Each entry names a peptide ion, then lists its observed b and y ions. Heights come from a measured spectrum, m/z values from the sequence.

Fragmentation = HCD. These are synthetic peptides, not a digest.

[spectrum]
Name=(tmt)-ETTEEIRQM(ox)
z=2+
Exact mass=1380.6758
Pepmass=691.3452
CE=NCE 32
| Product m/z | int | Annotation |
| ---: | ---: | ---: |
| 166.053 | 8 | y1 |
| 294.112 | 8 | y2 |
| 359.213 | 33 | b1 |
| 450.213 | 3 | y3 |
| 460.260 | 11 | b2 |
| 544.793 | 83 | b7++ |
| 561.308 | 11 | b3 |
| 563.297 | 51 | y4 |
| 608.822 | 48 | b8++ |
| 690.351 | 44 | b4 |
| 692.340 | 11 | y5 |
| 819.393 | 100 | b5 |
| 821.382 | 4 | y6 |
| 922.430 | 6 | y7 |
| 932.477 | 28 | b6 |
| 1023.478 | 15 | y8 |
| 1216.637 | 1 | b8 |

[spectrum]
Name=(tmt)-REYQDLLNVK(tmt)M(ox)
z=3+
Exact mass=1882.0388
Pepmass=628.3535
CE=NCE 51
| Product m/z | int | Annotation |
| ---: | ---: | ---: |
| 166.053 | 6 | y1 |
| 193.639 | 5 | b1++ |
| 258.161 | 9 | b2++ |
| 339.692 | 6 | b3++ |
| 386.271 | 12 | b1 |
| 403.722 | 13 | b4++ |
| 461.235 | 100 | b5++ |
| 515.314 | 4 | b2 |
| 517.777 | 7 | b6++ |
| 574.319 | 2 | b7++ |
| 631.341 | 2 | b8++ |
| 678.377 | 13 | b3 |
| 806.436 | 8 | b4 |
| 921.463 | 40 | b5 |
| 1034.547 | 4 | b6 |
| 1261.674 | 2 | b8 |

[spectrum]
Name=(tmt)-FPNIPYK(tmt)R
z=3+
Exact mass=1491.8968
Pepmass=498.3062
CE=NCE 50
| Product m/z | int | Annotation |
| ---: | ---: | ---: |
| 175.119 | 40 | y1 |
| 377.239 | 100 | b1 |
| 396.750 | 4 | y4++ |
| 453.292 | 1 | y5++ |
| 474.291 | 8 | b2 |
| 532.377 | 2 | y2 |
| 558.840 | 2 | y7++ |
| 588.334 | 38 | b3 |
| 695.440 | 1 | y3 |
| 701.418 | 4 | b4 |
| 792.493 | 10 | y4 |
| 1019.620 | 1 | y6 |
| 1116.673 | 2 | y7 |

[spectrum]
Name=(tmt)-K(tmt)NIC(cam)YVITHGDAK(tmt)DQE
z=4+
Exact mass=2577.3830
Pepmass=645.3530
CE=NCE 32
| Product m/z | int | Annotation |
| ---: | ---: | ---: |
| 148.060 | 12 | y1 |
| 294.218 | 12 | b1++ |
| 351.239 | 6 | b2++ |
| 407.781 | 12 | b3++ |
| 487.797 | 29 | b4++ |
| 529.974 | 12 | b9+++ |
| 548.981 | 12 | b10+++ |
| 564.778 | 29 | y8++ |
| 569.328 | 53 | b5++ |
| 587.324 | 41 | b11+++ |
| 611.003 | 12 | b12+++ |
| 615.302 | 6 | y9++ |
| 618.862 | 100 | b6++ |
| 675.404 | 53 | b7++ |
| 725.928 | 47 | b8++ |
| 748.404 | 12 | y4 |
| 819.441 | 18 | y5 |
| 934.468 | 12 | y6 |
| 991.489 | 35 | y7 |

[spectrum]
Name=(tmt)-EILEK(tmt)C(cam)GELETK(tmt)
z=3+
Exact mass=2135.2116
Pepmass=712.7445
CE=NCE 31
| Product m/z | int | Annotation |
| ---: | ---: | ---: |
| 359.213 | 48 | b1 |
| 376.276 | 23 | y1 |
| 472.297 | 30 | b2 |
| 477.323 | 45 | y2 |
| 536.344 | 27 | b5++ |
| 585.381 | 22 | b3 |
| 606.366 | 32 | y3 |
| 616.360 | 32 | b6++ |
| 644.870 | 20 | b7++ |
| 709.392 | 100 | b8++ |
| 711.905 | 57 | y8++ |
| 714.424 | 30 | b4 |
| 719.450 | 51 | y4 |
| 765.934 | 38 | b9++ |
| 776.426 | 35 | y9++ |
| 830.455 | 60 | b10++ |
| 832.968 | 55 | y10++ |
| 848.493 | 10 | y5 |
| 880.979 | 22 | b11++ |
| 889.510 | 67 | y11++ |
| 905.514 | 29 | y6 |
| 1065.545 | 24 | y7 |
| 1417.776 | 4 | b8 |

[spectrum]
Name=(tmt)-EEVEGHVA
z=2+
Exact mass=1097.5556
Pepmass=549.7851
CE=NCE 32
| Product m/z | int | Annotation |
| ---: | ---: | ---: |
| 189.123 | 4 | y2 |
| 326.182 | 3 | y3 |
| 383.204 | 2 | y4 |
| 455.727 | 100 | b6++ |
| 488.255 | 3 | b2 |
| 505.261 | 18 | b7++ |
| 587.324 | 3 | b3 |
| 716.366 | 9 | b4 |
| 773.388 | 36 | b5 |
| 910.447 | 6 | b6 |

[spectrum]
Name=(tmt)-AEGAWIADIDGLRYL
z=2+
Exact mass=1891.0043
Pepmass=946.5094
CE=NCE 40
| Product m/z | int | Annotation |
| ---: | ---: | ---: |
| 132.102 | 1 | y1 |
| 295.165 | 6 | y2 |
| 301.207 | 25 | b1 |
| 430.250 | 25 | b2 |
| 451.266 | 5 | y3 |
| 487.271 | 24 | b3 |
| 558.308 | 50 | b4 |
| 564.350 | 2 | y4 |
| 621.372 | 100 | y5 |
| 736.399 | 27 | y6 |
| 744.388 | 38 | b5 |
| 849.483 | 26 | y7 |
| 857.472 | 13 | b6 |
| 928.509 | 6 | b7 |
| 964.510 | 3 | y8 |
| 1035.547 | 2 | y9 |
| 1043.536 | 21 | b8 |
| 1271.647 | 2 | b10 |
| 1462.769 | 2 | y13 |

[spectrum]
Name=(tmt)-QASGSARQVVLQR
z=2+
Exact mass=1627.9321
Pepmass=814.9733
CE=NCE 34
| Product m/z | int | Annotation |
| ---: | ---: | ---: |
| 175.119 | 100 | y1 |
| 303.178 | 11 | y2 |
| 358.229 | 49 | b1 |
| 416.262 | 12 | y3 |
| 429.266 | 29 | b2 |
| 444.248 | 11 | b7++ |
| 515.330 | 6 | y4 |
| 516.298 | 10 | b3 |
| 557.328 | 5 | y10++ |
| 557.812 | 20 | b9++ |
| 573.319 | 8 | b4 |
| 600.844 | 5 | y11++ |
| 607.346 | 19 | b10++ |
| 614.398 | 4 | y5 |
| 660.351 | 14 | b5 |
| 663.888 | 14 | b11++ |
| 727.917 | 31 | b12++ |
| 731.389 | 8 | b6 |
| 742.457 | 14 | y6 |
| 887.490 | 8 | b7 |
| 969.595 | 5 | y8 |
| 1200.681 | 6 | y11 |
| 1213.685 | 7 | b10 |
| 1271.718 | 7 | y12 |
| 1326.769 | 13 | b11 |
| 1454.828 | 60 | b12 |

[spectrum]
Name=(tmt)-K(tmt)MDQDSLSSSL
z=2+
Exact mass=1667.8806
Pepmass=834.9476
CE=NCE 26
| Product m/z | int | Annotation |
| ---: | ---: | ---: |
| 132.102 | 2 | y1 |
| 219.134 | 12 | y2 |
| 306.166 | 3 | y3 |
| 393.198 | 3 | y4 |
| 506.282 | 2 | y5 |
| 538.794 | 100 | b5++ |
| 582.310 | 45 | b6++ |
| 587.428 | 6 | b1 |
| 593.314 | 3 | y6 |
| 638.852 | 73 | b7++ |
| 682.368 | 85 | b8++ |
| 718.469 | 3 | b2 |
| 725.884 | 60 | b9++ |
| 769.400 | 55 | b10++ |
| 833.496 | 24 | b3 |
| 836.400 | 7 | y8 |
| 961.554 | 2 | b4 |
| 1076.581 | 8 | b5 |
| 1163.613 | 7 | b6 |
| 1276.697 | 7 | b7 |
| 1363.729 | 3 | b8 |
| 1450.761 | 2 | b9 |

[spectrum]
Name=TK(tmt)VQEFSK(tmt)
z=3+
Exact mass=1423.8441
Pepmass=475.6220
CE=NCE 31
| Product m/z | int | Annotation |
| ---: | ---: | ---: |
| 232.158 | 3 | y2++ |
| 279.694 | 3 | b3++ |
| 305.692 | 6 | y3++ |
| 343.724 | 4 | b4++ |
| 376.276 | 32 | y1 |
| 408.245 | 7 | b5++ |
| 459.313 | 100 | b2 |
| 463.308 | 86 | y2 |
| 558.381 | 45 | b3 |
| 610.376 | 68 | y3 |
| 662.405 | 1 | y7++ |
| 686.440 | 11 | b4 |
| 739.419 | 54 | y4 |
| 815.482 | 10 | b5 |
| 867.477 | 8 | y5 |

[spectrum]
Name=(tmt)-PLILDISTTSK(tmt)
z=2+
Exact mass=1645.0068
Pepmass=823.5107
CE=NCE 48
| Product m/z | int | Annotation |
| ---: | ---: | ---: |
| 327.223 | 9 | b1 |
| 376.276 | 22 | y1 |
| 440.307 | 100 | b2 |
| 463.308 | 17 | y2 |
| 553.391 | 33 | b3 |
| 564.355 | 11 | y3 |
| 665.403 | 6 | y4 |
| 666.475 | 8 | b4 |
| 752.435 | 8 | y5 |
| 781.502 | 35 | b5 |
| 865.519 | 6 | y6 |
| 894.586 | 2 | b6 |
| 980.546 | 2 | y7 |
| 981.618 | 1 | b7 |
| 1093.630 | 1 | y8 |

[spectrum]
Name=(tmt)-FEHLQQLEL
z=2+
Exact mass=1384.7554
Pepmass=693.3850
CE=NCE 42
| Product m/z | int | Annotation |
| ---: | ---: | ---: |
| 132.102 | 3 | y1 |
| 261.145 | 1 | y2 |
| 377.239 | 12 | b1 |
| 378.716 | 22 | b4++ |
| 442.745 | 47 | b5++ |
| 505.269 | 3 | y8++ |
| 506.281 | 70 | b2 |
| 506.774 | 13 | b6++ |
| 643.340 | 100 | b3 |
| 756.424 | 33 | b4 |
| 884.483 | 12 | b5 |
| 1012.541 | 2 | b6 |

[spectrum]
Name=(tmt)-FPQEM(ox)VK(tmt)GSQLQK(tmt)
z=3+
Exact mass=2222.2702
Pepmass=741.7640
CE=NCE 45
| Product m/z | int | Annotation |
| ---: | ---: | ---: |
| 376.276 | 65 | y1 |
| 377.239 | 100 | b1 |
| 474.291 | 5 | b2 |
| 504.334 | 36 | y2 |
| 602.350 | 18 | b3 |
| 617.418 | 23 | y3 |
| 623.898 | 9 | y7++ |
| 673.432 | 7 | y8++ |
| 731.393 | 27 | b4 |
| 745.477 | 14 | y4 |
| 832.509 | 12 | y5 |
| 860.479 | 4 | b11++ |
| 889.530 | 42 | y6 |
| 1246.788 | 6 | y7 |
| 1847.046 | 2 | y12 |

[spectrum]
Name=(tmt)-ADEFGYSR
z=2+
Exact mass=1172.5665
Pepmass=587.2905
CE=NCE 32
| Product m/z | int | Annotation |
| ---: | ---: | ---: |
| 175.119 | 87 | y1 |
| 262.151 | 12 | y2 |
| 301.207 | 26 | b1 |
| 416.234 | 100 | b2 |
| 425.214 | 4 | y3 |
| 482.236 | 13 | y4 |
| 545.277 | 66 | b3 |
| 629.304 | 43 | y5 |
| 692.345 | 19 | b4 |
| 749.367 | 73 | b5 |
| 758.347 | 54 | y6 |
| 873.374 | 16 | y7 |
| 912.430 | 31 | b6 |
| 999.462 | 23 | b7 |